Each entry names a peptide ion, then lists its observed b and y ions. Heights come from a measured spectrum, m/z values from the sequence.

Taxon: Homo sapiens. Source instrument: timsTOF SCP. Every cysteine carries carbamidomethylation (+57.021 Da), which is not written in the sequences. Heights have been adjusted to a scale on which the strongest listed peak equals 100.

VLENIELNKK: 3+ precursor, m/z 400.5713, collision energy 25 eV
    550.819 100 y9++
    275.208 96 y2
    744.461 87 y6
    494.277 80 y8++
    502.335 78 y4
    389.251 62 y3
    858.504 62 y7
    987.547 55 y8
    631.377 41 y5
    456.245 28 b4
    316.192 15 y5++

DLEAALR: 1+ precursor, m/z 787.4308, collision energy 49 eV
    358.161 100 b3
    672.404 72 y6
    430.277 67 y4
    229.118 59 b2
    613.319 56 b6
    288.203 50 y2
    429.198 37 b4
    500.235 35 b5
    359.240 34 y3

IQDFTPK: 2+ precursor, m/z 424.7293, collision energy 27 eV
    345.213 100 y3
    492.282 99 y4
    504.245 93 b4
    244.166 88 y2
    735.367 87 y6
    357.177 86 b3
    607.309 76 y5